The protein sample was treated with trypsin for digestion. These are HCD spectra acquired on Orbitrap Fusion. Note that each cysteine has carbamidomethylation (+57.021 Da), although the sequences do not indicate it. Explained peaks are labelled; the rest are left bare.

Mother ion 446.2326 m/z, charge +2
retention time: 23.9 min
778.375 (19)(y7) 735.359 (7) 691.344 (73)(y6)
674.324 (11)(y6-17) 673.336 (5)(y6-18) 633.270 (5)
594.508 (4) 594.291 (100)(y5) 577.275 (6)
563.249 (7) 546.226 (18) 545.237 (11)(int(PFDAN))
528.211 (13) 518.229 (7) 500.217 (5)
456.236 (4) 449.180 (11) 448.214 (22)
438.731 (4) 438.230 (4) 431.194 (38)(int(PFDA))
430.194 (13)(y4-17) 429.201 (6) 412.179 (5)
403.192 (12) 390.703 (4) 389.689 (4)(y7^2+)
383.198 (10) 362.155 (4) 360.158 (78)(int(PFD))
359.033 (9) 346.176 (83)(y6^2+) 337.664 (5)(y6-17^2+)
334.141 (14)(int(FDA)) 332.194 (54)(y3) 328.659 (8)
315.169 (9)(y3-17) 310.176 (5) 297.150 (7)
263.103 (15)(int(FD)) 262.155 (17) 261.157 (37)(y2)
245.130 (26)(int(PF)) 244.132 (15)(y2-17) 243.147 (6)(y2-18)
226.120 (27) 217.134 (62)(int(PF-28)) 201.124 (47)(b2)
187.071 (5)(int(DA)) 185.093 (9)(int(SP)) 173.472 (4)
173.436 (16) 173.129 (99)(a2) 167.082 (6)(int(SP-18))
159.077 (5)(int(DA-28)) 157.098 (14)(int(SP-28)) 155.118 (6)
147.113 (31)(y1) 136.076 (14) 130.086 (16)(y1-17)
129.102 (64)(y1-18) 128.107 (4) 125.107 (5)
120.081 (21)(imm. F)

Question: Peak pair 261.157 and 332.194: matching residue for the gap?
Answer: Peak-to-peak difference 71.037; matches alanine (A), residue mass 71.037.

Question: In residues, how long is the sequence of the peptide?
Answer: The peptide is 8 residues long.

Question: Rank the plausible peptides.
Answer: ISPFDANK (near certain)

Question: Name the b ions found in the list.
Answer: b2.